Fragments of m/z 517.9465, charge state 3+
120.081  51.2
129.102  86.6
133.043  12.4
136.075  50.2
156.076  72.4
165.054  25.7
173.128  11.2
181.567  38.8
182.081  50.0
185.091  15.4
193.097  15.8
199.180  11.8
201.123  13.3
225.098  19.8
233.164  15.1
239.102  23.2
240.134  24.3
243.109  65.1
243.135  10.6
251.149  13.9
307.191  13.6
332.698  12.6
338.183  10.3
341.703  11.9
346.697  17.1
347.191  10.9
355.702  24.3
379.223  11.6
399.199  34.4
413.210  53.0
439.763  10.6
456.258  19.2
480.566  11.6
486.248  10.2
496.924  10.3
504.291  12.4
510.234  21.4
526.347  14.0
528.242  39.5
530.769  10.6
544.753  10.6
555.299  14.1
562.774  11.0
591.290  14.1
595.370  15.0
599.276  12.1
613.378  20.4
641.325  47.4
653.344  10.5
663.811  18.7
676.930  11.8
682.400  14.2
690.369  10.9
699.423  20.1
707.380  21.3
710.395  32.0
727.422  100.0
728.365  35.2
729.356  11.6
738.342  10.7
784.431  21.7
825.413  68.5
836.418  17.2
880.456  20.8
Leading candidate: RKLQSNPSLEGVSH
Confidence: 99%
Mods: none
Molecular formula: C65H110N22O22
Calculated monoisotopic mass: 1550.8165 Da
Bond coverage: 9 of 13
From protein: ATP-dependent RNA helicase DHX30 (DHX30, Q7L2E3)
Peptide ends: one end was not made by the enzyme
Stretches of unproven order: R1-Q4, G11-V12
Ions assigned:
b6+: 727.42
y1+: 156.08
y8+: 825.41
y2+: 243.11
y8++: 413.21
y6+: 641.33
y5+: 528.24
y7+: 728.37
y4+: 399.20
b6-NH3+: 710.40
b6-NH3++: 355.70
y5-H2O+: 510.23
b5+: 613.38
a6+: 699.42
y2-H2O+: 225.10
b8++: 456.26
int(PS): 185.09
b5-H2O+: 595.37
b4+: 526.35
b5++: 307.19
int(SL): 201.12
b9-NH3++: 504.29
int(SL-CO): 173.13
b13-NH3++: 690.37
int(LE): 243.14

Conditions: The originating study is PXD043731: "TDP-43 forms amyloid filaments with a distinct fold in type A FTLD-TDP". This sample is of Homo sapiens origin. For digestion, chymotrypsin was used. Run on Orbitrap Eclipse, fragmented with HCD.